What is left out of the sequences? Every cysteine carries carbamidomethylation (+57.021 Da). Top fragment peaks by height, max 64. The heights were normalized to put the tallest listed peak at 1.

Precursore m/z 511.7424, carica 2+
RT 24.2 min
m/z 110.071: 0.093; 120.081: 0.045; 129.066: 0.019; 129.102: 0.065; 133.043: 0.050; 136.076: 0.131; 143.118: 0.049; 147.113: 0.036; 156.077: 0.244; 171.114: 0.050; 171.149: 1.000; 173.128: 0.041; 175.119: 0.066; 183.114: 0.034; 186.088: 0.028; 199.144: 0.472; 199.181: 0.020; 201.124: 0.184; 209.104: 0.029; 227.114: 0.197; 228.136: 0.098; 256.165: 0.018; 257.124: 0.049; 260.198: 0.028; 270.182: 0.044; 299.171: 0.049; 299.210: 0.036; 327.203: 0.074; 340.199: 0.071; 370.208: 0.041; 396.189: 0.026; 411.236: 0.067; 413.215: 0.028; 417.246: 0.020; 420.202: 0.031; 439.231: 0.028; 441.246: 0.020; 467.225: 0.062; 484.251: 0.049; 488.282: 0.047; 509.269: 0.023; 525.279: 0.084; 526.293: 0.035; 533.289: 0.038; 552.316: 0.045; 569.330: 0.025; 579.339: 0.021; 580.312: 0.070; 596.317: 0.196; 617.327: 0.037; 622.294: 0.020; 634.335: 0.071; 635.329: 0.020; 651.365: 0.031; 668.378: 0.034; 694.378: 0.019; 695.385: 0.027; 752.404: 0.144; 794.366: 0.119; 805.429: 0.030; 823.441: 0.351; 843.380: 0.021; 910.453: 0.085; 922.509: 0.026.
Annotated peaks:
- 133.043: imm. C(cam)
- 175.119: y1
- 201.124: a2
- 420.202: y3
- 533.289: y4
- 634.335: y5
- 794.366: y6
Peptide call: DICTIMNR
Estimated probability: 0.90
Other possibilities: none in contention
Calculated mass: 1021.4685 Da | Precursor mass error: +1.7 ppm | Matched intensity: 11% | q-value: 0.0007 | Precursor neutral mass: 1021.470 Da

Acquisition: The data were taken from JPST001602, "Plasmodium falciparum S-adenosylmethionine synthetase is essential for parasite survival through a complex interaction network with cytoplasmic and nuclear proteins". Sample conditions: organism: Plasmodium falciparum; strain: NF54; extract: streptavidin pull-down of biotinylated proteins; method: nanoLC-MS/MS Orbitrap Exploris 480 DDA positive mode. Enzyme used for proteolysis: trypsin. Note that fragmentation was by HCD.